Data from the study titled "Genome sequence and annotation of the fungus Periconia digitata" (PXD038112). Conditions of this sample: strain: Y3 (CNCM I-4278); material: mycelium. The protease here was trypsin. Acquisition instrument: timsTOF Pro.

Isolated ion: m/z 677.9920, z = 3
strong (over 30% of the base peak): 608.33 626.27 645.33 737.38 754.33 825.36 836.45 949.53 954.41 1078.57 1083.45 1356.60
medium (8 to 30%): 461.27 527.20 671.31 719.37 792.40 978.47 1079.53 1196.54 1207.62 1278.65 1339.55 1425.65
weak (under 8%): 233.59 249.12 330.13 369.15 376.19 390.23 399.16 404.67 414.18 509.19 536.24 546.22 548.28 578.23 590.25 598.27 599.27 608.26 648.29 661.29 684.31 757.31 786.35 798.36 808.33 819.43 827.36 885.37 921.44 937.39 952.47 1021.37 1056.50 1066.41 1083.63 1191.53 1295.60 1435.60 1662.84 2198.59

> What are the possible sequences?
HGMSNVQAEELVEFASGVK (confident, 99%)

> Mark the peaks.
330.13,int(AEE)
369.15,b7-NH3²⁺
376.19,int(VEF)
390.23,y4
404.67,b8-NH3²⁺
461.27,y5
509.19,b5-H2O
527.20,b5
590.25,b11-NH3²⁺
598.27,a6
608.26,b6-H2O
608.33,y6
626.27,b6
719.37,y7-H2O
737.38,y7
754.33,b7
786.35,b14²⁺
808.33,b8-NH3
819.43,y8-NH3
825.36,b8
836.45,y8
885.37,b17-NH3²⁺
937.39,b9-NH3
949.53,y9
954.41,b9
1066.41,b10-NH3
1078.57,y10
1083.45,b10
1196.54,b11
1207.62,y11
1278.65,y12
1295.60,b12

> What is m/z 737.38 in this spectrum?
The peak at m/z 737.38 is assigned to y7, which represents the last 7 residues (EFASGVK), charge 1+.